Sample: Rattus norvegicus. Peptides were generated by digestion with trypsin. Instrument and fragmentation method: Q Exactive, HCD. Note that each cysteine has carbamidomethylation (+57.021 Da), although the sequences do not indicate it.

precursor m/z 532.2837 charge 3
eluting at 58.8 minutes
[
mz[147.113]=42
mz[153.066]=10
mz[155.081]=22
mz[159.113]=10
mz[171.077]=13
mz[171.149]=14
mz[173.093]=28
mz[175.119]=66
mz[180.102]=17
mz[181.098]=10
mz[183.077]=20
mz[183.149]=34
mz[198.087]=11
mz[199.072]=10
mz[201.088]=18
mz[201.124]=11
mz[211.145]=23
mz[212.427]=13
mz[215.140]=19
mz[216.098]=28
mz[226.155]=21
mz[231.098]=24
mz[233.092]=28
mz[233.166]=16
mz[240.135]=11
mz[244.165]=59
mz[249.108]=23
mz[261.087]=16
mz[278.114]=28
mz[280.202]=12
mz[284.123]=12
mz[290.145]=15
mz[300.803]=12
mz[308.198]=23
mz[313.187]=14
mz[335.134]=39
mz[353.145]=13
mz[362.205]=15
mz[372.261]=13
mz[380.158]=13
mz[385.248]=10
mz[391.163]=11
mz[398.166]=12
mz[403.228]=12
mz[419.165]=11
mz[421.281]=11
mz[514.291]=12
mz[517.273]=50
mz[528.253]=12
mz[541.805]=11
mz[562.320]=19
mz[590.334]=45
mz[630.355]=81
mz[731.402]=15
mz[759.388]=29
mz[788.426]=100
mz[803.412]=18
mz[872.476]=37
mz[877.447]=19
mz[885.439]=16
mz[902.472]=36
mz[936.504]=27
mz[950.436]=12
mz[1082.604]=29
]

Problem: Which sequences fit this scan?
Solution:
1) EATNPPIIQ[Deamidated]EEKPK [secure]

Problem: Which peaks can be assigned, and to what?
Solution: y_1 = 147.113 | a_2 = 173.093 | b_2-H2O = 183.077 | b_2 = 201.088 | y_2-H2O = 226.155 | y_2 = 244.165 | b_3-H2O = 284.123 | int PPI = 308.198 | y_3 = 372.261 | b_4-H2O = 398.166 | int PPII = 421.281 | y_9++ = 541.805 | y_10++ = 590.334 | y_5 = 630.355 | y_6 = 759.388 | y_7 = 872.476 | y_9 = 1082.604

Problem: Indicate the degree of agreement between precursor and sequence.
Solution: Computed m/z 532.2823, giving +2.7 ppm error.

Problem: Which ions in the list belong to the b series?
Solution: b2.